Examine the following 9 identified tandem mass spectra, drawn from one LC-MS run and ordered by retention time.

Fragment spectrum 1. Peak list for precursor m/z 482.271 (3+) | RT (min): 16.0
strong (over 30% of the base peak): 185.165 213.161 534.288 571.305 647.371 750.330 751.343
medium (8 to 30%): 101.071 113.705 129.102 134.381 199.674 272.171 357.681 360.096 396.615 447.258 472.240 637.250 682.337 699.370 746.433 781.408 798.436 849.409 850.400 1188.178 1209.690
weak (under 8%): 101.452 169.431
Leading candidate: KDDIVQVISGKDK (99%)
Modified residues: none | Elemental formula: C62H109N17O22 | Matched intensity: 45% | Taxon: Eubacterium maltosivorans
Ion assignments:
101.071 → imm Q
129.102 → y(1)-H2O
447.258 → y(4)
472.240 → b(4)
534.288 → y(5)
571.305 → b(5)
647.371 → y(6)
682.337 → b(6)-NH3
699.370 → b(6)
746.433 → y(7)
781.408 → b(7)-NH3
798.436 → b(7)

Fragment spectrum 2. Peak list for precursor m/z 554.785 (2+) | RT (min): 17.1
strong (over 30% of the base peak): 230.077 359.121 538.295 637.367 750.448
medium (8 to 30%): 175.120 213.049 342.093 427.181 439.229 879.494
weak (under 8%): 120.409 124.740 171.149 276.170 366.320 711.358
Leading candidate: DNEIVVYTR (99%)
Modified residues: none | Elemental formula: C48H77N13O17 | Matched intensity: 87% | Taxon: Eubacterium maltosivorans
Ion assignments:
175.120 → y(1)
213.049 → b(2)-NH3
230.077 → b(2)
276.170 → y(2)
342.093 → b(3)-NH3
359.121 → b(3)
439.229 → y(3)
538.295 → y(4)
637.367 → y(5)
750.448 → y(6)
879.494 → y(7)

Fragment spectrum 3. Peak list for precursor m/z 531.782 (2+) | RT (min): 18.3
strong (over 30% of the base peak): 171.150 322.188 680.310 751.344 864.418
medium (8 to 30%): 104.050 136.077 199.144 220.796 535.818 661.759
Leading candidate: VVLANEDFR (99%)
Modified residues: none | Elemental formula: C47H75N13O15 | Matched intensity: 73% | Taxon: Eubacterium maltosivorans
Ion assignments:
171.150 → a(2)
199.144 → b(2)
322.188 → y(2)
680.310 → y(5)
751.344 → y(6)
864.418 → y(7)

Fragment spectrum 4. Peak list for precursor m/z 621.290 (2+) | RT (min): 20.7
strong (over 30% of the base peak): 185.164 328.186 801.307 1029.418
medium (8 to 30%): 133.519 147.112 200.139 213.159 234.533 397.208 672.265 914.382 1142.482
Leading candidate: VIDIECGDYSK (99%)
Modified residues: none | Elemental formula: C53H84N12O20S | Matched intensity: 87% | Taxon: Eubacterium maltosivorans
Ion assignments:
147.112 → y(1)
185.164 → a(2)
213.159 → b(2)
328.186 → b(3)
397.208 → y(3)
672.265 → y(6)
801.307 → y(7)
914.382 → y(8)
1029.418 → y(9)

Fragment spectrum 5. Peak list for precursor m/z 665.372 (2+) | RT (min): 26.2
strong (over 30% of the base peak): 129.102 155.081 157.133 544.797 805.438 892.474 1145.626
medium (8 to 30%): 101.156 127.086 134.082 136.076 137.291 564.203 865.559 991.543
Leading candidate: AIGPVSPDTVFVK (90%)
Modified residues: none | Elemental formula: C62H100N14O18 | Matched intensity: 76% | Taxon: Eubacterium maltosivorans
Ion assignments:
127.086 → int(GP-CO)
129.102 → y(1)-H2O
155.081 → int(GP)
157.133 → a(2)
544.797 → y(10) 2+
805.438 → y(7)
892.474 → y(8)
991.543 → y(9)
1145.626 → y(11)

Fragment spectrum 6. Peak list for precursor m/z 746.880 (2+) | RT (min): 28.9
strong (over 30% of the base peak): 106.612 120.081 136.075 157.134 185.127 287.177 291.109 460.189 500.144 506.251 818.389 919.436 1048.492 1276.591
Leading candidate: AIFIETPTNPMMK (90%)
Modified residues: none | Elemental formula: C67H109N15O19S2 | Matched intensity: 55% | Taxon: Eubacterium maltosivorans
Ion assignments:
120.081 → imm F
157.134 → a(2)
185.127 → b(2)
506.251 → y(4)
818.389 → y(7)
919.436 → y(8)
1048.492 → y(9)

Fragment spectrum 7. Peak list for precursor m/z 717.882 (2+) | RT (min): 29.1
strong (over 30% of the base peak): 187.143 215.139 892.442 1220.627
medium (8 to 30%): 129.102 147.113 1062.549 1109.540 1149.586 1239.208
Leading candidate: TIASGISGIDLMEK (90%)
Modified residues: none | Elemental formula: C61H107N15O22S | Matched intensity: 90% | Taxon: Eubacterium maltosivorans
Ion assignments:
129.102 → y(1)-H2O
147.113 → y(1)
187.143 → a(2)
215.139 → b(2)
892.442 → y(8)
1062.549 → y(10)
1149.586 → y(11)
1220.627 → y(12)

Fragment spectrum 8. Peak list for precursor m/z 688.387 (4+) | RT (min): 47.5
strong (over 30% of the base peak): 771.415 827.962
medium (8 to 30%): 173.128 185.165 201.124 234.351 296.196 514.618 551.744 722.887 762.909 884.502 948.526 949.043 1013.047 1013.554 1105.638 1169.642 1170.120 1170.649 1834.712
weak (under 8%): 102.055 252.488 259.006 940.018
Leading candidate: VTIVEALEQILPNEDKDVSKQLLR (90%)
Modified residues: none | Elemental formula: C121H208N32O40 | Matched intensity: 76% | Taxon: Eubacterium maltosivorans
Ion assignments:
102.055 → imm E
173.128 → a(2)
201.124 → b(2)
296.196 → b(3)-H2O
514.618 → y(13) 3+
722.887 → y(12) 2+
762.909 → y(13)-NH3 2+
771.415 → y(13) 2+
827.962 → y(14) 2+
884.502 → y(15) 2+
940.018 → y(16)-NH3 2+
948.526 → y(16) 2+
1013.047 → y(17) 2+
1013.554 → y(17) 2+ 13C
1169.642 → y(20) 2+

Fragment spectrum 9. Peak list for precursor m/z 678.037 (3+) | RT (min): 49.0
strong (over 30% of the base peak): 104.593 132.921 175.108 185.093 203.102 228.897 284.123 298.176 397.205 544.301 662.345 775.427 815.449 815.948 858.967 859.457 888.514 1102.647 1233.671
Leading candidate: TTLSPADLMTLLLETEKR (90%)
Modified residues: none | Elemental formula: C88H154N22O30S | Matched intensity: 81% | Taxon: Eubacterium maltosivorans
Ion assignments:
175.108 → a(2)
185.093 → b(2)-H2O
203.102 → b(2)
284.123 → int(PAD)
298.176 → b(3)-H2O
397.205 → int(PADL)
662.345 → y(5)
775.427 → y(6)
815.449 → y(14) 2+
815.948 → y(14) 2+ 13C
858.967 → y(15) 2+
888.514 → y(7)
1102.647 → y(9)
1233.671 → y(10)

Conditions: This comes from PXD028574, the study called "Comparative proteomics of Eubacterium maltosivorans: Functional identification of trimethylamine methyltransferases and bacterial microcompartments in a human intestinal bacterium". The origin of the sample is Eubacterium maltosivorans. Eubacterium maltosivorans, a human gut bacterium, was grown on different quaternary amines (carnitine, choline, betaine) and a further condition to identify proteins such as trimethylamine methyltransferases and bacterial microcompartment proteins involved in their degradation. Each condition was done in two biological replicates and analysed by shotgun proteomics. Proteins were digested with trypsin. Instrument: Orbitrap Exploris 480, HCD.